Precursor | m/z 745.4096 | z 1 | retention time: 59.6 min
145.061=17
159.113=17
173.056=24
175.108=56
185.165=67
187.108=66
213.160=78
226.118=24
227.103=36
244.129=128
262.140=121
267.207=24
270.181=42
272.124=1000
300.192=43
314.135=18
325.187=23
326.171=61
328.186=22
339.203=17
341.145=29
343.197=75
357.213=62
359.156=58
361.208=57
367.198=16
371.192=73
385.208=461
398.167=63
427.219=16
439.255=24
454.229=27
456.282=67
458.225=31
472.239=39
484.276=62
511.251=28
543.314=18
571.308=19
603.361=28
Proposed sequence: DGVIVSGV 0.99
Modifications: none
Calculated monoisotopic mass: 744.4018 Da
Share of listed intensity explained: 80%
Backbone bonds with an ion: 5 of 7
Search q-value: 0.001
Protein match: Sorting nexin-6 (SNX6, Q9UNH7)
Residues: 196-203
Protein's organism: Homo sapiens
Order not fixed by the main ion series: D1-G2, G7-V8
Marked peaks: 145.061: a2, 159.113: int. VS-CO, 173.056: b2, 175.108: y2, 185.165: int. VI-CO, 187.108: int. VS, 213.160: int. VI, 244.129: a3, 262.140: y3, 270.181: int. GVI, 272.124: b3, 300.192: int. IVS, 343.197: y4-H2O, 357.213: a4, 361.208: y4, 367.198: b4-H2O, 385.208: b4, 456.282: y5-H2O, 484.276: b5, 543.314: a6, 571.308: b6

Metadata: The analysed material came from Homo sapiens. The sample: extract: HLA-I bound peptides (immunoprecipitation). Digestion: none; peptides measured without protease treatment. These are HCD spectra acquired on Orbitrap Fusion Lumos.